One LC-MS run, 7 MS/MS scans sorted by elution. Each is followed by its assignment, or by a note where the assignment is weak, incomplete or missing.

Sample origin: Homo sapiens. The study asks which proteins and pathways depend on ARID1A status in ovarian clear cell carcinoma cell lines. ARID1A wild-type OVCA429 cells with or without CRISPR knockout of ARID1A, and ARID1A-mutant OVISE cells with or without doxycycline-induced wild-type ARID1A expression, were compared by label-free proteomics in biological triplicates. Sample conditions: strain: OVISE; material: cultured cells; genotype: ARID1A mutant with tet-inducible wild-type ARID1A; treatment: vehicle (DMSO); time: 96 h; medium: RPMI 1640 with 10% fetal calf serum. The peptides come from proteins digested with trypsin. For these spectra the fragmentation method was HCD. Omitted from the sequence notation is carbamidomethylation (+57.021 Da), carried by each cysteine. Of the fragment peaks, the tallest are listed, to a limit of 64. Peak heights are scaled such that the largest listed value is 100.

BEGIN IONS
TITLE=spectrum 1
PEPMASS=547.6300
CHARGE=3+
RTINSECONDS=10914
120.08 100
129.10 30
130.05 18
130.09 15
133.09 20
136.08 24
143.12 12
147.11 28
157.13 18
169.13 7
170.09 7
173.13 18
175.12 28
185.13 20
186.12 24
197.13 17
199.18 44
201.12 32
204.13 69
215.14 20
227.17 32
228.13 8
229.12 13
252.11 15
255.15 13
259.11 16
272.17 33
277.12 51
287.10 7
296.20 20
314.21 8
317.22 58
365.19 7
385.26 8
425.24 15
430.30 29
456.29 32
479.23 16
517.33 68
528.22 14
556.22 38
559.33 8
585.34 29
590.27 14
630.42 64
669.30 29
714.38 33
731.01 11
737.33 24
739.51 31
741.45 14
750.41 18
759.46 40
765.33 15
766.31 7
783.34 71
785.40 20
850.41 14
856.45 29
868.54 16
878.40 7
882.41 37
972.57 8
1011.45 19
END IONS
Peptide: (+42.01)-DFNHINVELSLLGK
Estimated probability: 0.99
Peak identities: 120.08: imm F, 129.10: y1-H2O, 130.05: a1, 130.09: y1-NH3, 147.11: y1, 173.13: internal LS-CO, 186.12: y2-H2O, 199.18: internal LL-CO, 201.12: internal LS, 204.13: y2, 227.17: internal LL, 228.13: internal IN, 229.12: internal VE, 252.11: internal NH, 277.12: a2, 287.10: b2-H2O, 296.20: internal LSL-H2O, 314.21: internal LSL, 317.22: y3, 365.19: internal NHI, 430.30: y4, 479.23: internal NHIN, 517.33: y5, 528.22: a4, 556.22: b4, 630.42: y6, 669.30: b5, 741.45: y7-H2O, 759.46: y7, 765.33: b6-H2O, 766.31: b6-NH3, 783.34: b6, 882.41: b7, 972.57: y9, 1011.45: b8

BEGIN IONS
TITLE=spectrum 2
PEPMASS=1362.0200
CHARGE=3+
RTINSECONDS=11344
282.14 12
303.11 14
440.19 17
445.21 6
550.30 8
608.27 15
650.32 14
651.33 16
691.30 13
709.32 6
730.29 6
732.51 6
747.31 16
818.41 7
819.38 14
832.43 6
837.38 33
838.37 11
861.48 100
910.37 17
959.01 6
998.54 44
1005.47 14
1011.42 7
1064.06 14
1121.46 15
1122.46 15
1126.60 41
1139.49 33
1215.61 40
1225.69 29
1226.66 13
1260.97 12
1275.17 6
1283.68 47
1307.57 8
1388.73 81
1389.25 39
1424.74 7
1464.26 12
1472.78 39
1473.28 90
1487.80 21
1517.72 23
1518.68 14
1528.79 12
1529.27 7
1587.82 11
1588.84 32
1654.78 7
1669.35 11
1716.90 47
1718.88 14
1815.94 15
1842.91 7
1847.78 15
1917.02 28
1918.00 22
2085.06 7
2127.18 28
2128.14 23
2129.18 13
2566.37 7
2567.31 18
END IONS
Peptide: GMNPPSYYTQPAPIPNNN(+0.98)PITVQTVYVQHPITFLDR
Estimated probability: 0.35
Other contenders: GMNPPSYYTQPAPIPNN(+0.98)NPITVQTVYVQHPITFLDR (0.35); GMNPPSYYTQPAPIPN(+0.98)NNPITVQTVYVQHPITFLDR (0.30)
Positional isomers that this scan does not fully resolve.
Peak identities, taking the likeliest candidate: 282.14: internal PPS, 303.11: b3, 550.30: y4, 608.27: internal PPSYY, 709.32: internal PPSYYT, 730.29: b7-NH3, 747.31: b7, 861.48: y7, 910.37: b8, 959.01: y16^2, 998.54: y8, 1011.42: b9, 1064.06: y18^2, 1121.46: b10-H2O, 1122.46: b10-NH3, 1126.60: y9, 1139.49: b10, 1225.69: y10, 1226.66: y21-H2O^2, 1275.17: y22-H2O^2, 1307.57: b12, 1388.73: y11, 1389.25: y24^2, 1424.74: y25^2, 1464.26: y26-H2O^2, 1473.28: y26^2, 1487.80: y12, 1517.72: b14, 1528.79: y27-NH3^2, 1587.82: y28^2, 1588.84: y13, 1669.35: y29^2, 1716.90: y14, 1842.91: y32^2, 1917.02: y16, 2127.18: y18, 2567.31: y22

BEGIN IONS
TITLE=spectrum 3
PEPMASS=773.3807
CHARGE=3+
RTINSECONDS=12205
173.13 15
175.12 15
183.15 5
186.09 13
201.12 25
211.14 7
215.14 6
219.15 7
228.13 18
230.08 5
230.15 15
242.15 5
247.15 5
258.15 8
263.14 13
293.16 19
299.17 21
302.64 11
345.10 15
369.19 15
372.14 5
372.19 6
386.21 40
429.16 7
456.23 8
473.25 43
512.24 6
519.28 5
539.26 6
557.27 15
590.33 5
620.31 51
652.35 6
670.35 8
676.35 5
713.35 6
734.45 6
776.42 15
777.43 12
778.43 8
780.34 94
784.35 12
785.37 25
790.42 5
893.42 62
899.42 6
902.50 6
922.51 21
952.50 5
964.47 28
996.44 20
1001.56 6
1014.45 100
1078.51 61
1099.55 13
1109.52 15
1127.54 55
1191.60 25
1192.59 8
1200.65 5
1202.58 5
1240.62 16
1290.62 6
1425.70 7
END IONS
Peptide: (+42.01)-HLYTLDGGDIINALCFSPNR
Estimated probability: 0.99
Peak identities: 175.12: y1, 186.09: internal NA, 215.14: internal TL, 228.13: internal IN, 230.08: internal DGG, 293.16: b2, 299.17: internal INA, 345.10: internal DGGD, 369.19: y3-NH3, 386.21: y3, 456.23: b3, 473.25: y4, 539.26: b4-H2O, 557.27: b4, 620.31: y5, 652.35: b5-H2O, 670.35: b5, 713.35: b13^2, 780.34: y6, 785.37: b6, 893.42: y7, 899.42: b8, 964.47: y8, 996.44: b9-H2O, 1014.45: b9, 1078.51: y9, 1109.52: b10-H2O, 1127.54: b10, 1191.60: y10, 1240.62: b11, 1425.70: b13

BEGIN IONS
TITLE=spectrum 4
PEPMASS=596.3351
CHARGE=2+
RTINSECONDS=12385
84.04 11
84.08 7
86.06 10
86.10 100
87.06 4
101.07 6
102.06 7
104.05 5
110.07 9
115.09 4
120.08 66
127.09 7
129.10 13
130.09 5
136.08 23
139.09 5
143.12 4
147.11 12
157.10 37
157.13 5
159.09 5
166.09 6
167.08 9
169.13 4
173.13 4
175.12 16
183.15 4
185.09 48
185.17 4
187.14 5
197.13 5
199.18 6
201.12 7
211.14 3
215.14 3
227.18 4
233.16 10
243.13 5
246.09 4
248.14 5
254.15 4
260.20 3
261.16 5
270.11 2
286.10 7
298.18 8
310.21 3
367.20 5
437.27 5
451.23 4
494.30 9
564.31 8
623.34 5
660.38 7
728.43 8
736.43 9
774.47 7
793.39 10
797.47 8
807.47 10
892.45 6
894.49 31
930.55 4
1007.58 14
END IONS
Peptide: (+42.01)-AALSALESFLK
Estimated probability: 0.99
Peak identities: 84.04: imm E-H2O, 84.08: imm K-NH3, 86.06: a1, 86.10: imm L/I, 102.06: imm E, 120.08: imm F, 129.10: y1-H2O, 130.09: y1-NH3, 147.11: y1, 157.10: a2, 167.08: b2-H2O, 173.13: internal LS-CO, 185.09: b2, 201.12: internal LS, 215.14: internal LE-CO, 233.16: internal FL-CO, 243.13: internal LE, 260.20: y2, 261.16: internal FL, 298.18: b3, 367.20: b4-H2O, 494.30: y4, 623.34: y5, 736.43: y6, 807.47: y7, 894.49: y8, 1007.58: y9

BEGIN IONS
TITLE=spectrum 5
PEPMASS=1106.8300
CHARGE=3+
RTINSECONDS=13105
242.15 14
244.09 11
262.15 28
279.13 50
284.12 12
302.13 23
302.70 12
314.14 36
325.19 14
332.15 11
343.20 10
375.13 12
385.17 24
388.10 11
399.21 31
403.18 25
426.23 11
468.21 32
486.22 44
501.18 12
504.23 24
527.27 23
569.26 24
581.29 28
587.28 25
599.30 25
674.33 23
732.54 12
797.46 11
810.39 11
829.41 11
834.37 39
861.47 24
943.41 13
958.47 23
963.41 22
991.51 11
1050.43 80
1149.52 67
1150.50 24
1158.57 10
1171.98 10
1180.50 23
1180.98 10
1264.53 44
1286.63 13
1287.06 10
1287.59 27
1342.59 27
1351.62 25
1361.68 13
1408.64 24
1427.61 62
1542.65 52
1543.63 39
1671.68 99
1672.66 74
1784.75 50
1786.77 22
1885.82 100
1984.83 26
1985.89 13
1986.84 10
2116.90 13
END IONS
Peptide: TTEATLQTIQ(+0.98)DMVTIEDYDVSECFQHSR
Estimated probability: 0.40
Other contenders: TTEATLQTIQDMVTIEDYDVSECFQHSR via the M+1 peak (0.35); TTEATLQ(+0.98)TIQDMVTIEDYDVSECFQHSR (0.25)
Peak identities, taking the likeliest candidate: 242.15: internal LQ, 262.15: y2, 284.12: internal TEA-H2O, 302.13: internal TEA, 314.14: b3-H2O, 325.19: internal TLQ-H2O, 332.15: b3, 343.20: internal TLQ, 385.17: b4-H2O, 399.21: y3, 403.18: b4, 486.22: b5-H2O, 504.23: b5, 527.27: y4, 599.30: b6-H2O, 674.33: y5, 834.37: y6, 943.41: y15^2, 963.41: y7, 1050.43: y8, 1149.52: y9, 1171.98: y19-NH3^2, 1180.50: y19^2, 1264.53: y10, 1342.59: y22-H2O^2, 1427.61: y11, 1542.65: y12, 1671.68: y13, 1784.75: y14, 1885.82: y15, 1984.83: y16

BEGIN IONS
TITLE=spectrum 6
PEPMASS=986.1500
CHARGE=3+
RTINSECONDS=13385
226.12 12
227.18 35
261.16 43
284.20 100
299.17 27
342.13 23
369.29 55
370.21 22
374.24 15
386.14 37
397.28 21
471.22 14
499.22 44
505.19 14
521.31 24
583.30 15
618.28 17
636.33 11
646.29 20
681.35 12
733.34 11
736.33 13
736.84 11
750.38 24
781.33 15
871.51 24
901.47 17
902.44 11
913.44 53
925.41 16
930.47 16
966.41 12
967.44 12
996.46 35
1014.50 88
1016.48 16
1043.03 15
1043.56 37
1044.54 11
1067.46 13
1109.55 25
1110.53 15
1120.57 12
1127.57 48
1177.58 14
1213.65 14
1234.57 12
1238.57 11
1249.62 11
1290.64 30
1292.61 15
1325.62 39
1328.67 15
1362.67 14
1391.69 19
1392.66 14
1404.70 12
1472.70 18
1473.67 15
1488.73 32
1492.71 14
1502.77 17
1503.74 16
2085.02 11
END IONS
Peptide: LLGLPEDYLYGQ(+0.98)TTTYLTYNDFINK
Estimated probability: 0.50
Other contenders: LLGLPEDYLYGQTTTYLTYNDFINK via the M+1 peak (0.45)
Either deamidation, or the instrument picked a heavier isotope.
Peak identities, taking the likeliest candidate: 227.18: b2, 261.16: y2, 284.20: b3, 342.13: internal PED, 369.29: a4, 374.24: y3, 397.28: b4, 521.31: y4, 618.28: internal PEDYL, 636.33: y5, 733.34: y6-NH3, 750.38: y6, 901.47: b8, 913.44: y7, 1014.50: y8, 1109.55: y9-H2O, 1127.57: y9, 1290.64: y10, 1391.69: y11, 1492.71: y12

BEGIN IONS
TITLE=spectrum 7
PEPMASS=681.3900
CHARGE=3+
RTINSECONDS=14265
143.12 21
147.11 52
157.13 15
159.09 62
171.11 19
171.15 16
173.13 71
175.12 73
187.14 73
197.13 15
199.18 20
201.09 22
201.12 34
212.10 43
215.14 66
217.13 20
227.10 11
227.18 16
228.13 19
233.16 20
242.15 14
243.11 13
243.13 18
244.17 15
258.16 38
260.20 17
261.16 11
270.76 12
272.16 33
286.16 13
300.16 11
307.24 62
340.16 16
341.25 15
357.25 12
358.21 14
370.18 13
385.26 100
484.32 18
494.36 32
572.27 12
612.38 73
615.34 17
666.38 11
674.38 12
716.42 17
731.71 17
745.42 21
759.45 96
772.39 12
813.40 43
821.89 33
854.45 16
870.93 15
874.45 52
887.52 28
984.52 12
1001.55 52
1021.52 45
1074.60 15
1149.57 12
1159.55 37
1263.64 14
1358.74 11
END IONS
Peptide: TLGLNIAPFINQFQVPIR via the M+1 peak
Estimated probability: 0.50
Other contenders: TLGLN(+0.98)IAPFINQFQVPIR (0.40)
Peak identities, taking the likeliest candidate: 175.12: y1, 187.14: a2, 197.13: b2-H2O, 215.14: b2, 244.17: a3, 272.16: b3, 358.21: internal PFI, 385.26: y3, 484.32: y4, 612.38: b6, 666.38: b7-NH3, 759.45: y6, 887.52: y7, 984.52: y8-NH3, 1001.55: y8, 1358.74: y11